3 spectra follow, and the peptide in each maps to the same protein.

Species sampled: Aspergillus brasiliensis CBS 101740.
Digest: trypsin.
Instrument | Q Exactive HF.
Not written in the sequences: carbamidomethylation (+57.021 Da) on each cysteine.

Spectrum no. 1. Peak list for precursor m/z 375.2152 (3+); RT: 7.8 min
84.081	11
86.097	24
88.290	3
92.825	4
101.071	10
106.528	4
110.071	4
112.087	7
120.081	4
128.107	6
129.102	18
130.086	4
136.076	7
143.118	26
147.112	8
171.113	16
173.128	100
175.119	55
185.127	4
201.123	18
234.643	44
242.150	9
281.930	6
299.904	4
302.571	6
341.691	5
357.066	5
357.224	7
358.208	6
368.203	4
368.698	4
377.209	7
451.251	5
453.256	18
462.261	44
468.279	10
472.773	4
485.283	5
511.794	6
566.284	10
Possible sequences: {"TVGIAVDHRR": "99%"}
Fragment matches: 86.097: L/I immonium; 110.071: H immonium; 112.087: R-NH3 immonium; 143.118: GI-CO internal; 171.113: GI internal; 173.128: a2; 175.119: y1; 185.127: IA internal; 201.123: b2; 234.643: y3++; 242.150: GIA internal; 341.691: y5++; 368.203: y6-H2O++; 368.698: y6-NH3++; 377.209: y6++; 451.251: y3-NH3; 453.256: y8-H2O++; 462.261: y8++; 468.279: y3; 511.794: y9++; 566.284: y4-NH3

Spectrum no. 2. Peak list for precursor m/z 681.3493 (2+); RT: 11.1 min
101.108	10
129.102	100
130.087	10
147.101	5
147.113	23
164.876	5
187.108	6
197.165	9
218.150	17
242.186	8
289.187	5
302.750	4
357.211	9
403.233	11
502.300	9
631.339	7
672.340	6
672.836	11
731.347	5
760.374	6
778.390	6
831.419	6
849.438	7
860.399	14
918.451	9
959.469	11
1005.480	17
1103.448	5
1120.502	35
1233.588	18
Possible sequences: {"KLDSSAEEVNAAK": "99%"}
Fragment matches: 101.108: a1; 129.102: y1-H2O; 130.087: y1-NH3; 147.113: y1; 218.150: y2; 242.186: b2; 289.187: y3; 357.211: b3; 403.233: y4; 502.300: y5; 631.339: y6; 672.340: p-H2O++; 672.836: p-NH3++; 731.347: b7; 760.374: y7; 831.419: y8; 860.399: b8; 918.451: y9; 959.469: b9; 1005.480: y10; 1120.502: y11; 1233.588: y12

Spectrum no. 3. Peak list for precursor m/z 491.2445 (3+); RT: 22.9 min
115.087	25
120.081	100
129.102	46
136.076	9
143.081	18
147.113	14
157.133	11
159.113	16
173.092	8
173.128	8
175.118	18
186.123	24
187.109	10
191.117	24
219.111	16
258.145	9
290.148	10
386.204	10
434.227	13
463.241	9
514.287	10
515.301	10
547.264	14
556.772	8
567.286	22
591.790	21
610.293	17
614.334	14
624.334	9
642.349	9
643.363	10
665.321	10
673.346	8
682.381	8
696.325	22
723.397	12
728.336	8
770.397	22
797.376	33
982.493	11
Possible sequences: {"AAFAEGKTEGFTSR": "99%"}
Fragment matches: 115.087: a2; 120.081: F immonium; 143.081: b2; 175.118: y1; 186.123: GK internal; 191.117: AF-CO internal; 219.111: AF internal; 290.148: b3; 386.204: AEGK internal; 463.241: y8++; 547.264: y10-H2O++; 567.286: y5; 591.790: y11++; 665.321: y12++; 696.325: y6; 797.376: y7; 982.493: y9

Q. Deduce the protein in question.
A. 60S ribosomal protein L13 (ASPBRDRAFT_49821, A0A1L9UYP9).

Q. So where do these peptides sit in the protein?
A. TVGIAVDHRR (92-101), KLDSSAEEVNAAK (135-147), AAFAEGKTEGFTSR (148-161).

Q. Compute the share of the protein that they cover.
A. Of 225 residues, they cover 37 (16%).